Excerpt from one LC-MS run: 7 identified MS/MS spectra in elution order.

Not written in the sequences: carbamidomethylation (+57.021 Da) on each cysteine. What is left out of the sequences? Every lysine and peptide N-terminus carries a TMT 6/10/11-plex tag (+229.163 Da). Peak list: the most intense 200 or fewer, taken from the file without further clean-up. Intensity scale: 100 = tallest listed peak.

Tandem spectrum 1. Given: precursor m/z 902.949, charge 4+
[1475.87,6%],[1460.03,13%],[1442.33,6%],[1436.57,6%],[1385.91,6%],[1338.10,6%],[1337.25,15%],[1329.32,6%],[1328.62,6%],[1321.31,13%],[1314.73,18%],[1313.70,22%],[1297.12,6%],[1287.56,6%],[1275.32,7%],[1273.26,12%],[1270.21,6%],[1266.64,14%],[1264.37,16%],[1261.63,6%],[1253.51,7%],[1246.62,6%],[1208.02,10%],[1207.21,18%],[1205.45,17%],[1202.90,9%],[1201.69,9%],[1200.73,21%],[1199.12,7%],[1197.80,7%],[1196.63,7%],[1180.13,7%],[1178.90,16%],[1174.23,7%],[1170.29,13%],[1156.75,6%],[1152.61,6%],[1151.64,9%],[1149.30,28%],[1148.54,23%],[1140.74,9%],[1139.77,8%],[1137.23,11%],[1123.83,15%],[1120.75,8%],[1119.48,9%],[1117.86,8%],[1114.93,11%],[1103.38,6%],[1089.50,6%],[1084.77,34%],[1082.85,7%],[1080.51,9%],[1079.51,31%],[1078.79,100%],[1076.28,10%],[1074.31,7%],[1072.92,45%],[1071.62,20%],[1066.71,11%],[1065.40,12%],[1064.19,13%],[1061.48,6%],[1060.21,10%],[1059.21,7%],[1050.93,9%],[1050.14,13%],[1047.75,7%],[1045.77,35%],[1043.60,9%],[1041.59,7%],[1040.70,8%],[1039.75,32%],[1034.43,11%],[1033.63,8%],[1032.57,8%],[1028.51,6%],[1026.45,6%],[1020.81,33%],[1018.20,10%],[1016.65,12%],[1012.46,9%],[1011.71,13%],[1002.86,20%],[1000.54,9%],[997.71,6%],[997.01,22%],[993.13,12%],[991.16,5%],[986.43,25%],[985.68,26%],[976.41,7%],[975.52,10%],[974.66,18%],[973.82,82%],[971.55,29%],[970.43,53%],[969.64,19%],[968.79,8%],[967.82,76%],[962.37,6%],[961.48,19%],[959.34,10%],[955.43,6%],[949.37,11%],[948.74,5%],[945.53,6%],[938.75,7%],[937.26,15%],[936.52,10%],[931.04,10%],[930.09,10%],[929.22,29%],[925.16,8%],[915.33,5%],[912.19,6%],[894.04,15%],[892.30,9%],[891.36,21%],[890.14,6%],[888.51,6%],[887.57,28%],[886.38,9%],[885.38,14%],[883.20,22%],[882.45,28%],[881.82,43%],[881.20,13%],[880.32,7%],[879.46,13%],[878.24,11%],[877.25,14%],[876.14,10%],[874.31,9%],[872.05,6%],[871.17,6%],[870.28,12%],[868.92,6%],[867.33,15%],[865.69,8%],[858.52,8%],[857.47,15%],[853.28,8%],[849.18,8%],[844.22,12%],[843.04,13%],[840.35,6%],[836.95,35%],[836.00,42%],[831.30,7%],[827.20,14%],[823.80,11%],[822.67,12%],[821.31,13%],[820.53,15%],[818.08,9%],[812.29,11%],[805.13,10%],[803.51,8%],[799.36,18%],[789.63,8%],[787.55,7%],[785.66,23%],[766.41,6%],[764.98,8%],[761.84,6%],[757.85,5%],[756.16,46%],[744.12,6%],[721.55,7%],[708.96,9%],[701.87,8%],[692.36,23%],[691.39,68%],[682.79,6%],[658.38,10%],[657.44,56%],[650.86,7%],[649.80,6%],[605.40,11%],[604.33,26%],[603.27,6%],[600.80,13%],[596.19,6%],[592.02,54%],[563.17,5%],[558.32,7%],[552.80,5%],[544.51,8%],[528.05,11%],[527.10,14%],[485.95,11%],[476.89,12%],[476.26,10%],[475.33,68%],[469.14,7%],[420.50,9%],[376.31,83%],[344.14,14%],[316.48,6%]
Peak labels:
  376.31 y1
  475.33 y2
  604.33 y3
  691.39 y4
  936.52 y6
  1253.51 y9
  1020.81 y16²⁺
  1084.77 y17²⁺
  1148.54 y18²⁺
  344.14 b1
  657.44 b4
  857.47 b6
  1071.62 b8
  1200.73 b9
  1313.70 b10
  929.22 b15²⁺
  985.68 b16²⁺
  1050.14 b17²⁺
  1207.21 b20²⁺
  1337.25 b22²⁺
  756.16 b5 or y11²⁺
  970.43 b7 or y15²⁺
  476.26 y2 isotope
  605.40 y3 isotope
  658.38 b4 isotope
  692.36 y4 isotope
  858.52 b6 isotope
  1201.69 b9 isotope
  1314.73 b10 isotope
Best match: NPSEVTLTEIQQTEGLEEQGMENMSEVK (prob. 0.99)
PTMs: only the fixed ones; Cleavages seen: 18 of 27; From protein: Very large A-kinase anchor protein (CRYBG3, Q68DQ2)

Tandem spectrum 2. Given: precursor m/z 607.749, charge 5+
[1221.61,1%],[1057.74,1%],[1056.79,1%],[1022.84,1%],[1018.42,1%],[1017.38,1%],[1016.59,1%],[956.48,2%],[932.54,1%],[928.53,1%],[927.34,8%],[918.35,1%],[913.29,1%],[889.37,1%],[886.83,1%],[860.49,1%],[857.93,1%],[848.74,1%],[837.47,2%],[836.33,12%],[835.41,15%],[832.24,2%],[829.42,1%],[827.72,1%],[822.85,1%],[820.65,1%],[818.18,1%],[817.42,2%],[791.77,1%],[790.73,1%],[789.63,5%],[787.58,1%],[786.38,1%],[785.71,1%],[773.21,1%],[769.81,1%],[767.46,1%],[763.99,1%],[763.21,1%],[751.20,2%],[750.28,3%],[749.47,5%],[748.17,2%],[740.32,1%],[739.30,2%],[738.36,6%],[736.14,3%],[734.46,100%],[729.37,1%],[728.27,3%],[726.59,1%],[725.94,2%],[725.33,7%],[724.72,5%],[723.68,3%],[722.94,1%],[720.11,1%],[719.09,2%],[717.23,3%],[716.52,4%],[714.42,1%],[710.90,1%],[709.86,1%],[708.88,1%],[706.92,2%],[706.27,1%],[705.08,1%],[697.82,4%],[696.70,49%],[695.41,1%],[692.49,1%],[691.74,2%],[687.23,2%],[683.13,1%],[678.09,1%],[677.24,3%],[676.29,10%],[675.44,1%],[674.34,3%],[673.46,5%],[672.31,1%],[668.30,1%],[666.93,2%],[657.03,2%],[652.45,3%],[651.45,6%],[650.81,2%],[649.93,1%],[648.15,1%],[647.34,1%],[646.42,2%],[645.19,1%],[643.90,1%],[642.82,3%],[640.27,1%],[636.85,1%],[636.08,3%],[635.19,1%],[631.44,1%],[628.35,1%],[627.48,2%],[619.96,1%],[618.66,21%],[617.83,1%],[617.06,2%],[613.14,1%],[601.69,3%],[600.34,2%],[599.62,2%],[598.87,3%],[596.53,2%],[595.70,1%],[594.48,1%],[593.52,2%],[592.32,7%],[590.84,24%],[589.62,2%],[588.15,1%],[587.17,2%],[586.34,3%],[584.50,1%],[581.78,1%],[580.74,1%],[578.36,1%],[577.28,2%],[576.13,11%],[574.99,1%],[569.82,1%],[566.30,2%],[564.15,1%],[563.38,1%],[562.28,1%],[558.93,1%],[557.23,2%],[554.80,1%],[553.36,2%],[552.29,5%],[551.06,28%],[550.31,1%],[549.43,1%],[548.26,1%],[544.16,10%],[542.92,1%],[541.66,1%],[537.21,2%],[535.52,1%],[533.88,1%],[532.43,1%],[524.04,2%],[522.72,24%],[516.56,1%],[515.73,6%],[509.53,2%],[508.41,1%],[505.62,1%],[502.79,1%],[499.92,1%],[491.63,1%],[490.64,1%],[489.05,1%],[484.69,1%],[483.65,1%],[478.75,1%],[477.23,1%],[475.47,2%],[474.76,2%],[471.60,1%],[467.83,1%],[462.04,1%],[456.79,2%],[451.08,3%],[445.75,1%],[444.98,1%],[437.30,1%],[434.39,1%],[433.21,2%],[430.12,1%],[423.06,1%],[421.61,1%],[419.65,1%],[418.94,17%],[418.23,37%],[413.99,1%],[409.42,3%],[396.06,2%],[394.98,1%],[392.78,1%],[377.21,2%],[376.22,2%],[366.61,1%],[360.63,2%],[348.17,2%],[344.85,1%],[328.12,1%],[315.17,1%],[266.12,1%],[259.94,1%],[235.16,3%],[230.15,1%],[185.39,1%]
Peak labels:
  651.45 y5
  738.36 y6
  835.41 y7
  418.23 y7²⁺
  474.76 y8²⁺
  676.29 b4
  927.34 b12²⁺
  618.66 b12³⁺
  696.70 b14³⁺
  734.46 b15³⁺
  652.45 y5 isotope
  677.24 b4 isotope
  739.30 y6 isotope
Best match: SMLDIVEHDLLKPHLPSVTYLR (prob. 0.99)
PTMs: only the fixed ones; Cleavages seen: 6 of 21; From protein: TATA-binding protein-associated factor 172 (BTAF1, O14981)

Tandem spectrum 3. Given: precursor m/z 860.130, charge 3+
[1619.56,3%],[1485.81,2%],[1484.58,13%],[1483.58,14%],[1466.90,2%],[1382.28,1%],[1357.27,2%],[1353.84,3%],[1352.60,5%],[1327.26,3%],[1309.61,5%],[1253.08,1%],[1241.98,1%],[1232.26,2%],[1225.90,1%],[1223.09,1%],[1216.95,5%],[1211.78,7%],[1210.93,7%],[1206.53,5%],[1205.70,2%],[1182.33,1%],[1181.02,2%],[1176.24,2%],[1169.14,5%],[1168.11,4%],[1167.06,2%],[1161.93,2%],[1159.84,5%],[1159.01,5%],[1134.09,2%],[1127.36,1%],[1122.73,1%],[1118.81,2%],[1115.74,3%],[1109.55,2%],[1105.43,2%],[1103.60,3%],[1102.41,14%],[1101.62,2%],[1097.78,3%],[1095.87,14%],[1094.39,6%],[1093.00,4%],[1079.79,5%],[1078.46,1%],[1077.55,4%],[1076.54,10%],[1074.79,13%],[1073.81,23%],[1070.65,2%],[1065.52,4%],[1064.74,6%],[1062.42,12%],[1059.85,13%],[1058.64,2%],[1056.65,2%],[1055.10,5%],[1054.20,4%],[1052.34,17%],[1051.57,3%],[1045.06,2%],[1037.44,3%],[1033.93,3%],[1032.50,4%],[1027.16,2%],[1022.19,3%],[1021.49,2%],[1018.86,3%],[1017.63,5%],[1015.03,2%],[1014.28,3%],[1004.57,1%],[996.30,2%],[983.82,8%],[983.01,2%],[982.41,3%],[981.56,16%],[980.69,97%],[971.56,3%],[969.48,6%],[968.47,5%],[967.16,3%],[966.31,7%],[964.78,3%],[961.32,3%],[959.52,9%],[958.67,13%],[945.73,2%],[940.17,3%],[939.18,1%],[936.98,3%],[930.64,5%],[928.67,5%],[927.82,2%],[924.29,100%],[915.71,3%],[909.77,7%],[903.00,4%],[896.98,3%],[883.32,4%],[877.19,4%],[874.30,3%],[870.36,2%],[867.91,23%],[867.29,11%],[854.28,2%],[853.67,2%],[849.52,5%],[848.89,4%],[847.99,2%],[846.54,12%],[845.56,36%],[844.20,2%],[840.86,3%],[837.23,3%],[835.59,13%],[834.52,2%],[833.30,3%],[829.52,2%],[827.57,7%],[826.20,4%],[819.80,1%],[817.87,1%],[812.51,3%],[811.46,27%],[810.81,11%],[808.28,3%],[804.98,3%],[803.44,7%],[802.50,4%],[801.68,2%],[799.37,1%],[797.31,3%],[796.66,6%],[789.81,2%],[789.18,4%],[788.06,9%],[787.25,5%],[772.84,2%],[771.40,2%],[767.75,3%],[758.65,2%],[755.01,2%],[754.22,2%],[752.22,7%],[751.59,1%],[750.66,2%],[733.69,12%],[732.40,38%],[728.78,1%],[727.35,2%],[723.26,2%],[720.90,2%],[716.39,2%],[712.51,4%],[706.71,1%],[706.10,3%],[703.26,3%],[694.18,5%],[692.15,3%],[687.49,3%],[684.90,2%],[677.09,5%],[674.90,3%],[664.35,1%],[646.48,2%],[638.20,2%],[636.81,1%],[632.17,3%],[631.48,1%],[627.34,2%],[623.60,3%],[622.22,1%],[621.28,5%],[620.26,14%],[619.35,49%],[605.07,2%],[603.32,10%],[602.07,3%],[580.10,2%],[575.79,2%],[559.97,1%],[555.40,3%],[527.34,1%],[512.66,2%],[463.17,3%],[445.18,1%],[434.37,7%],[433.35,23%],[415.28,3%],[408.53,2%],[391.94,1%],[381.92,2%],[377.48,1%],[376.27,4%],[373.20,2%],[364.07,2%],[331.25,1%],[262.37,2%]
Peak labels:
  376.27 y1
  433.35 y2
  619.35 y3
  732.40 y4
  845.56 y5
  958.67 y6
  1095.87 y7
  1076.54 b8
  603.32 b9²⁺
  1352.60 b10
  1483.58 b11
  810.81 b12²⁺
  867.91 b13²⁺
  924.29 b14²⁺
  980.69 b15²⁺
  1073.81 b16²⁺
  1102.41 b17²⁺
  827.57 y5-H2O
  434.37 y2 isotope
  620.26 y3 isotope
  846.54 y5 isotope
  959.52 y6 isotope
  1077.55 b8 isotope
  1484.58 b11 isotope
Best match: NTTTSVQDEFMHLLLWGK (prob. 0.99)
PTMs: only the fixed ones; Cleavages seen: 10 of 17; From protein: Anaphase-promoting complex subunit 4 (ANAPC4, Q9UJX5)

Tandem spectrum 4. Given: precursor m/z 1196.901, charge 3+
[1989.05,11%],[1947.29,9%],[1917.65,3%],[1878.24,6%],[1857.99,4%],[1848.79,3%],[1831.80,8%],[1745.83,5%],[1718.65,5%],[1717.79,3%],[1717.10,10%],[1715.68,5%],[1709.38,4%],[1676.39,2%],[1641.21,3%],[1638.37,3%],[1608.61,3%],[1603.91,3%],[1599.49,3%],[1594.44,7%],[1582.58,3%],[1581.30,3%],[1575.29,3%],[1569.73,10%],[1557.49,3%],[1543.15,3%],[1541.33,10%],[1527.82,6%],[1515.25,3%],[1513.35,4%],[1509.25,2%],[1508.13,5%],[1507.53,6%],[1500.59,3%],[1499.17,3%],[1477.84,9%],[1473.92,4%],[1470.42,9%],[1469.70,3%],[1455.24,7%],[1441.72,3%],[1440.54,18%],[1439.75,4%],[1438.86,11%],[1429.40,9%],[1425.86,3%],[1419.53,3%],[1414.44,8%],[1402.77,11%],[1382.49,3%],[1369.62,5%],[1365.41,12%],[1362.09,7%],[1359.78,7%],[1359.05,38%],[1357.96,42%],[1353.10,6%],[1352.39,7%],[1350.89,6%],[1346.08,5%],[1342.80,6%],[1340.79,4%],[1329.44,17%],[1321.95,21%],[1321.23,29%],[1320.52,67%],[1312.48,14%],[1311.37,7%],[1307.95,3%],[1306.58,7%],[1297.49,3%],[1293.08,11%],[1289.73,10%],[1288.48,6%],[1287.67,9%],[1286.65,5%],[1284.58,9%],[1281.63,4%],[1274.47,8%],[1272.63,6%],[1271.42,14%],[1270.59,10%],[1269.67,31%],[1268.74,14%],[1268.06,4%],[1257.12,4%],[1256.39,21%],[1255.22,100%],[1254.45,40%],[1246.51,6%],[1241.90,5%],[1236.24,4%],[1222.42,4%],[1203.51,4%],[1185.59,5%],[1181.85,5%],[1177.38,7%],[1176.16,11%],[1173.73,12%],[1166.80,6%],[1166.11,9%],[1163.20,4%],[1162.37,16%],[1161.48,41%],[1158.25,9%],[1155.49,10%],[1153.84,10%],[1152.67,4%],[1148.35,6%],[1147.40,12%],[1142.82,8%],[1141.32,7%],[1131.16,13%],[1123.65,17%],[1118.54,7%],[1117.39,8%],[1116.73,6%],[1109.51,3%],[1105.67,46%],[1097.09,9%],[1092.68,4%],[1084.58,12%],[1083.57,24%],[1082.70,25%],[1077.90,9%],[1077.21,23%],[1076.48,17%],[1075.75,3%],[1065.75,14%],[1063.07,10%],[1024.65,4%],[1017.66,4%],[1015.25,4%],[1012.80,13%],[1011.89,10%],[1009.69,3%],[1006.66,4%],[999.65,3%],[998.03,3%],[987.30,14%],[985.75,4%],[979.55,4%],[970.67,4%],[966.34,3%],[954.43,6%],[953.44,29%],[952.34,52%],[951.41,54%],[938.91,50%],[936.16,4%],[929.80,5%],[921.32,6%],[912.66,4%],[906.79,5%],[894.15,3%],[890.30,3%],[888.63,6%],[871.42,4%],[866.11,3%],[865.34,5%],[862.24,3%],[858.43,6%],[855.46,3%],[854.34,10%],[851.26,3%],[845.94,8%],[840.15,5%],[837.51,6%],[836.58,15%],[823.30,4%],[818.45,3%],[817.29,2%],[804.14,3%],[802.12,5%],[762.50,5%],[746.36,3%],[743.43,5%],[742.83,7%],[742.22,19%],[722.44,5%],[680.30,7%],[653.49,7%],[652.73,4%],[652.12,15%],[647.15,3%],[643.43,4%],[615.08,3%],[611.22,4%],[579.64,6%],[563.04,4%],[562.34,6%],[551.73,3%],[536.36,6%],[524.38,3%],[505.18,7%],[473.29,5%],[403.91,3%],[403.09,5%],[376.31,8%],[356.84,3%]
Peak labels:
  376.31 y1
  854.34 y5
  951.41 y6
  1082.70 y7
  1268.74 y9
  1438.86 y11
  1123.65 b6
  1286.65 b7
  1357.96 b8
  1011.89 b14²⁺
  1076.48 b15²⁺
  1161.48 b17²⁺
  1254.45 b19²⁺
  836.58 y5-H2O
  1105.67 b6-H2O
  1402.77 b22-H2O²⁺
  855.46 y5 isotope
  1359.05 b8 isotope
  1439.75 y11 isotope
Best match: WYYPFHYAPFASDFEGIADMPSDFEK (prob. 0.99)
PTMs: only the fixed ones; Cleavages seen: 10 of 25; From protein: 5'-3' exoribonuclease 2 (XRN2, Q9H0D6)

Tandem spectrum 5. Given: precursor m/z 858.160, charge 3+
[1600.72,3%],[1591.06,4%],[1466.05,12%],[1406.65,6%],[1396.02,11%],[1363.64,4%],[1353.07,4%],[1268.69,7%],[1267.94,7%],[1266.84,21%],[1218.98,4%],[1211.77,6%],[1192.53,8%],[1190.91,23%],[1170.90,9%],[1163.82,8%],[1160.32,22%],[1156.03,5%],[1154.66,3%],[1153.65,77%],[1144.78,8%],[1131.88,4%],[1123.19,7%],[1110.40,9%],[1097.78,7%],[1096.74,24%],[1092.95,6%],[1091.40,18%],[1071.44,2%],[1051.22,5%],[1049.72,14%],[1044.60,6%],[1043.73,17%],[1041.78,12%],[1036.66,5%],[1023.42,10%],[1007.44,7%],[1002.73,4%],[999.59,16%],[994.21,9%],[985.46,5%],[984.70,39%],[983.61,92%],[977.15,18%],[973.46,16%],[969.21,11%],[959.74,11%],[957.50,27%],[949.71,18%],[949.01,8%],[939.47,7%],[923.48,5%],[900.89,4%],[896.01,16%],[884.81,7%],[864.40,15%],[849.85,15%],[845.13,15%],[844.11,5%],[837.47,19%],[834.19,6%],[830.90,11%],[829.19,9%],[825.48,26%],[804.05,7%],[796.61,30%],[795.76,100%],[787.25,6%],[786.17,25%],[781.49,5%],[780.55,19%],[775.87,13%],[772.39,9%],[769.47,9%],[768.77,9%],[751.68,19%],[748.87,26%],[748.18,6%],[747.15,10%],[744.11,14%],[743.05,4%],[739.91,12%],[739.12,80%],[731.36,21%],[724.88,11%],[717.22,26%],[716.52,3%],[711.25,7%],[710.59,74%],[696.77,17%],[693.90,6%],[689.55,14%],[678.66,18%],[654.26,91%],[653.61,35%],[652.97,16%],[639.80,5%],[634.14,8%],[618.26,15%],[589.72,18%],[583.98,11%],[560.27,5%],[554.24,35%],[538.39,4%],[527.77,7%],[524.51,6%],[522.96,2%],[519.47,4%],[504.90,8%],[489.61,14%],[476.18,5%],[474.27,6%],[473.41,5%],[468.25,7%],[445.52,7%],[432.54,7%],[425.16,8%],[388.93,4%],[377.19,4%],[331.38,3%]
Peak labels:
  983.61 y9
  1096.74 y10
  1153.65 y11
  1266.84 y12
  634.14 y12²⁺
  1466.05 y15
  837.47 y17²⁺
  474.27 b2
  1036.66 b7
  554.24 b8²⁺
  654.26 b11²⁺
  710.59 b12²⁺
  739.12 b13²⁺
  795.76 b14²⁺
  844.11 b15²⁺
  1092.95 b20²⁺
  1190.91 b22-H2O²⁺
  984.70 y9 isotope
  1097.78 y10 isotope
  1154.66 y11 isotope
  1267.94 y12 isotope
Best match: DELLAQHAAGALGLPDLVAVLTR (prob. 0.99)
PTMs: only the fixed ones; Cleavages seen: 10 of 22; From protein: Epiplakin (EPPK1, P58107)

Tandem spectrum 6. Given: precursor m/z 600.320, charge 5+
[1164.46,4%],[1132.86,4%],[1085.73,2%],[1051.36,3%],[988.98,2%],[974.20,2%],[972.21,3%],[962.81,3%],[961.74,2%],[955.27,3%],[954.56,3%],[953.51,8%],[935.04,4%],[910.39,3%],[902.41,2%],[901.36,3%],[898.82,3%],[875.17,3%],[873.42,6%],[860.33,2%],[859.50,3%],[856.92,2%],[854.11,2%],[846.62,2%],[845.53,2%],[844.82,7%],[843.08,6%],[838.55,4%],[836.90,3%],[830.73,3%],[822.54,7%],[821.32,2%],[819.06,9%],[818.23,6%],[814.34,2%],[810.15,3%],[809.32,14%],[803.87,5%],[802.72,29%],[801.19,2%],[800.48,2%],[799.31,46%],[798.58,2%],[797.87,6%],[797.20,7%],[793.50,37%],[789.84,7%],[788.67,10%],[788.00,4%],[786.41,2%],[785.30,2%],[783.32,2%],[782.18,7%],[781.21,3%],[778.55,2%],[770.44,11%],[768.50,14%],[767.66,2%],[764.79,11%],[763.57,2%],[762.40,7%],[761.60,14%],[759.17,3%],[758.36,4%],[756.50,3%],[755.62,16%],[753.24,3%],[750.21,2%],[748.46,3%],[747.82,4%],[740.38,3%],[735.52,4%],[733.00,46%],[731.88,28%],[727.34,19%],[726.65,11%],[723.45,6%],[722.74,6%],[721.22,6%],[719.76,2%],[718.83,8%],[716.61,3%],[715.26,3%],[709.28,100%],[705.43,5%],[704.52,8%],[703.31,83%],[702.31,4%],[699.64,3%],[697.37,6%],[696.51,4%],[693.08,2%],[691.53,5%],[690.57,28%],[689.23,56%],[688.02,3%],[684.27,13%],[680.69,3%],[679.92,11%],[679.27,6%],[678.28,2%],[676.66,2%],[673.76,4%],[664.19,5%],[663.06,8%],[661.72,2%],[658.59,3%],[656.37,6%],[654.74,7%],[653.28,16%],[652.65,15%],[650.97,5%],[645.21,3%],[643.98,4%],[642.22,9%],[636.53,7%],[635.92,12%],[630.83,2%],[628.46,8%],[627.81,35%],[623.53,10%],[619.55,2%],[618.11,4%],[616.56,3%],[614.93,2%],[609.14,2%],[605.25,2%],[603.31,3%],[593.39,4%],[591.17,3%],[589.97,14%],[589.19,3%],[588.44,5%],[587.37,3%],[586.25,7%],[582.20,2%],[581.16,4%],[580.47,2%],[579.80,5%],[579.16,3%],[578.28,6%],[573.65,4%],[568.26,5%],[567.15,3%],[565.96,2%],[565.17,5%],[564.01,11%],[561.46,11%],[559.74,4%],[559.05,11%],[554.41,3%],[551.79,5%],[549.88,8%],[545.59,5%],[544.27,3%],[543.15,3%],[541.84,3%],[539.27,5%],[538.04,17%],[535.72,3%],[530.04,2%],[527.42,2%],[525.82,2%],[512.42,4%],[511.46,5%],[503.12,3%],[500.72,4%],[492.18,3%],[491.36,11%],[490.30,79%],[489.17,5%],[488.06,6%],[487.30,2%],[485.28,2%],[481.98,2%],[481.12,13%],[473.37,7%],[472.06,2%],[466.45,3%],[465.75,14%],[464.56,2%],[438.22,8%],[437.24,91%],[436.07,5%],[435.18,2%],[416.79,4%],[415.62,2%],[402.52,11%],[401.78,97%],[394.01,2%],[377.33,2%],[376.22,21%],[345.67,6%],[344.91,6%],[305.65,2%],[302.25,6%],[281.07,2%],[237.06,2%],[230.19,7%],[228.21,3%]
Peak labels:
  376.22 y1
  538.04 y7²⁺
  731.88 y11²⁺
  561.46 b3
  401.78 b5²⁺
  437.24 b6²⁺
  465.75 b7²⁺
  718.83 b11²⁺
  768.50 b12²⁺
  490.30 y2 or b2
  377.33 y1 isotope
Best match: LFAQLAGDDM(ox)EVSATELMNILNK (prob. 0.98)
PTMs: oxidation on M10; Cleavages seen: 8 of 22; From protein: Calpain small subunit 1 (CAPNS1, P04632)

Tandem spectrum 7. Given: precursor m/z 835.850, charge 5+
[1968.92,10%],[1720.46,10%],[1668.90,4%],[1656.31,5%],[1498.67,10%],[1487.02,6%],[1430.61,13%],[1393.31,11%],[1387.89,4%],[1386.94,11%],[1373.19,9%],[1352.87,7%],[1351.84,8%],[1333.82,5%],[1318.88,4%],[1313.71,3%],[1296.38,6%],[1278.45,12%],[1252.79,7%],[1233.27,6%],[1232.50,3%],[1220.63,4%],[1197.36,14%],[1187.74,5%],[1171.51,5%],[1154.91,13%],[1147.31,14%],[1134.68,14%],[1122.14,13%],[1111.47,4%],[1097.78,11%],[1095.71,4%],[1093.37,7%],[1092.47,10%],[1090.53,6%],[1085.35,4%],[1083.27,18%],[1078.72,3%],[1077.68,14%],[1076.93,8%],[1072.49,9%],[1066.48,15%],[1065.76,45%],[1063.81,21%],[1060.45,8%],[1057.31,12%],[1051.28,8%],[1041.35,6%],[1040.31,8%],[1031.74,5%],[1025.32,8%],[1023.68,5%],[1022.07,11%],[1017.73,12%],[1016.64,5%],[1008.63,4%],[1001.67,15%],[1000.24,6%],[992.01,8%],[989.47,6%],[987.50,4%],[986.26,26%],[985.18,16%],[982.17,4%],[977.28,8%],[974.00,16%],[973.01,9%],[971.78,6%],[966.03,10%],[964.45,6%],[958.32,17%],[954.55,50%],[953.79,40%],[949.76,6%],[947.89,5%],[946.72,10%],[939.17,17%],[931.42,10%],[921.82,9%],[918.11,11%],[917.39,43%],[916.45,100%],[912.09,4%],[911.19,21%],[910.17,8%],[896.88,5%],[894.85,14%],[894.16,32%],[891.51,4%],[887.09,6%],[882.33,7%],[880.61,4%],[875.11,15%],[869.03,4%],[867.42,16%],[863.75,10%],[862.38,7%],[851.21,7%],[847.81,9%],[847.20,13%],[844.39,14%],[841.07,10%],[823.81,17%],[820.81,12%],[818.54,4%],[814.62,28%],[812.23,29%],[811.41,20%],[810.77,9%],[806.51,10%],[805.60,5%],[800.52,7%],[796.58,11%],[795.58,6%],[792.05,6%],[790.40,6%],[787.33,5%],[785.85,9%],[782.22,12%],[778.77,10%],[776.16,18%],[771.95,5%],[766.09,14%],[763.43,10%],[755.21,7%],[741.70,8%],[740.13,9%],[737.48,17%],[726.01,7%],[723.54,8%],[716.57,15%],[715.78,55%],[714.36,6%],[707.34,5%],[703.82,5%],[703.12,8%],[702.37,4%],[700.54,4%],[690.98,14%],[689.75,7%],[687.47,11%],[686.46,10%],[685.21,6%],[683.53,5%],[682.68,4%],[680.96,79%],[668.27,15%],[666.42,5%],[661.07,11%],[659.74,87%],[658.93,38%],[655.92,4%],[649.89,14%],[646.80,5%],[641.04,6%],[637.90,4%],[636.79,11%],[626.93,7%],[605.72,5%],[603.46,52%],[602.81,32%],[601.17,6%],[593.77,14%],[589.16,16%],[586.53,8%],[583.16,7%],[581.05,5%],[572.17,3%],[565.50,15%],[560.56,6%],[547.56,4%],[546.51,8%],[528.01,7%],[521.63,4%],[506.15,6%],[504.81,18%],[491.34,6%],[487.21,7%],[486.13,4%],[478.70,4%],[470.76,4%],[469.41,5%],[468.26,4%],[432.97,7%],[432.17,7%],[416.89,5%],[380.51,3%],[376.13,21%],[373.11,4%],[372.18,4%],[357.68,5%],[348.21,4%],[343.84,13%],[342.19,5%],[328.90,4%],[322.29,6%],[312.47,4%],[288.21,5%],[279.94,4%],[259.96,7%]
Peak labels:
  376.13 y1
  796.58 y4
  1008.63 y6
  504.81 y6²⁺
  680.96 y9²⁺
  737.48 y10²⁺
  1197.36 y18²⁺
  1373.19 y22²⁺
  953.79 y23³⁺
  372.18 b2
  687.47 b5
  1430.61 b11
  715.78 b11²⁺
  1278.45 b22²⁺
  1351.84 b23²⁺
  602.81 y8²⁺ or b9²⁺
Best match: AASLDCEDLLLPIAAMLSVENVFIRPVDPEYQK (prob. 0.90)
PTMs: only the fixed ones; Cleavages seen: 11 of 32; From protein: Probable ATP-dependent RNA helicase DHX40 (DHX40, Q8IX18)

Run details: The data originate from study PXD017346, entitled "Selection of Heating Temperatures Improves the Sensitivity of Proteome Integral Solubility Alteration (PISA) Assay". The sample originates from Homo sapiens. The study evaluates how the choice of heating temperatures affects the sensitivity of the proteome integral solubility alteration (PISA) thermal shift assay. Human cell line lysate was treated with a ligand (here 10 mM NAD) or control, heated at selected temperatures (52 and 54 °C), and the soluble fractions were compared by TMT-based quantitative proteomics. Sample conditions: material: cell line lysate. Proteins were subjected to digestion with trypsin. MS2 spectra: CID, acquired on Orbitrap Fusion. Fragment m/z values are accurate only to about 0.5.